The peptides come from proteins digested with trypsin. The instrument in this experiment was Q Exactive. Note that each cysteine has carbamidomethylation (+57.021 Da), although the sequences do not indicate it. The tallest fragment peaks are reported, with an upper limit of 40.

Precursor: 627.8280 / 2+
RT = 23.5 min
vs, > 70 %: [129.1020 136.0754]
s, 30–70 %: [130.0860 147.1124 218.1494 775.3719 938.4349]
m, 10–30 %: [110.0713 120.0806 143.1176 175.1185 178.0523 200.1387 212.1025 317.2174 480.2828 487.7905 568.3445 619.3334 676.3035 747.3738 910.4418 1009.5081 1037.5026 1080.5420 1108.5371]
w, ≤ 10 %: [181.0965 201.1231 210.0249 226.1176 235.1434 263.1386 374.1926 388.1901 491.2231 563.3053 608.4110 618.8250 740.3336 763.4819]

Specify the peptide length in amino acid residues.
10 residues.

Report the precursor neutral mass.
1253.641 Da, calculated as (m/z − 1.00728) × 2.

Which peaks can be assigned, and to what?
| m/z | ion |
|---|---|
| 147.1124 | y1 +K |
| 218.1494 | y2 +A |
| 317.2174 | y3 +V |
| 480.2828 | y4 +Y |
| 563.3053 | y9^2 |
| 676.3035 | b5 |
| 775.3719 | b6 +V |
| 388.1901 | b6^2 |
| 938.4349 | b7 +Y |
| 1037.5026 | b8 +V |
| 1108.5371 | b9 +A |
| 129.1020 | y1-18 |
| 130.0860 | y1-17 |
| 200.1387 | y2-18 |
| 201.1231 | y2-17 |
| 747.3738 | a6 |
| 910.4418 | a7 |
| 1009.5081 | a8 |
| 1080.5420 | a9 |
| 618.8250 | p-18^2 |
| 235.1434 | internal VY-28 |
| 263.1386 | internal VY |
| 120.0806 | imm. F |
| 136.0754 | imm. Y |

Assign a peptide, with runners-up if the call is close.
ERENFVYVAK
Chance of being right: 99%
Close rivals: nothing close

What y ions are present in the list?
y1, y2, y3, y4 and y9.